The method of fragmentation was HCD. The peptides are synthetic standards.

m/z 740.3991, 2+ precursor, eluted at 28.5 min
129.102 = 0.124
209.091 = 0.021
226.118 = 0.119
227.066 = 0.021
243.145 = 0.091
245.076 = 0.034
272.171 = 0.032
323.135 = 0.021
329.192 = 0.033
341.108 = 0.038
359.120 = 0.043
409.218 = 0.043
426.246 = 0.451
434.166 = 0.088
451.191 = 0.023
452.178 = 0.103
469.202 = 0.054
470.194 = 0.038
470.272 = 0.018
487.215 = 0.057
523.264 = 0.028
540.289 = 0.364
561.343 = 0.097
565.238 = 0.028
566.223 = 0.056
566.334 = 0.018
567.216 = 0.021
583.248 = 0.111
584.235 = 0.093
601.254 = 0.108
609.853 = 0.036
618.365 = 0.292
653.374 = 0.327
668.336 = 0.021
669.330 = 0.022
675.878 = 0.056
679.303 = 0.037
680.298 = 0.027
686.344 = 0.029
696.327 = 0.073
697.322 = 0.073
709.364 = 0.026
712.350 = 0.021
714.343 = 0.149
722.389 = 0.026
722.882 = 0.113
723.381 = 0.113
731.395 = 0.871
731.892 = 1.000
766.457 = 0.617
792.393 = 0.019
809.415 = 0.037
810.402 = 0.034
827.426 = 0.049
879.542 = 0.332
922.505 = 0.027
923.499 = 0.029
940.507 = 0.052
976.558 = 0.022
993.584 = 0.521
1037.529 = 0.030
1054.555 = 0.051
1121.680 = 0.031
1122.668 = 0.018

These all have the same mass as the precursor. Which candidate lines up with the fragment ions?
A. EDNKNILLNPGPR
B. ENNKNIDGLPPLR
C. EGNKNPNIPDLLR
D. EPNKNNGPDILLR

Result: A, EDNKNILLNPGPR. Matched b and y fragment ions: 20 for A, 2 for B, 1 for C and 2 for D.

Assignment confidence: secure
Matched peaks: y_2 (272.17), y_3 (329.19), y_4 (426.25), y_5 (540.29), y_6 (653.37), y_7 (766.46), y_8 (879.54), y_9 (993.58), y_10 (1121.68), y_10²⁺ (561.34), y_11²⁺ (618.37), y_12²⁺ (675.88), b_2 (245.08), b_3 (359.12), b_4 (487.22), b_5 (601.25), b_6 (714.34), b_7 (827.43), b_8 (940.51), b_9 (1054.56), y_4-NH3 (409.22), y_5-NH3 (523.26), y_9-NH3 (976.56), y_11-NH3²⁺ (609.85), b_2-H2O (227.07), b_3-H2O (341.11), b_4-H2O (469.20), b_5-H2O (583.25), b_5-NH3 (584.24), b_6-H2O (696.33), b_6-NH3 (697.32), b_7-H2O (809.42), b_7-NH3 (810.40), b_8-H2O (922.51), b_9-NH3 (1037.53), a_6 (686.34), p-H2O²⁺ (731.40), p-NH3²⁺ (731.89), int. NK (243.15), int. NKNI (470.27)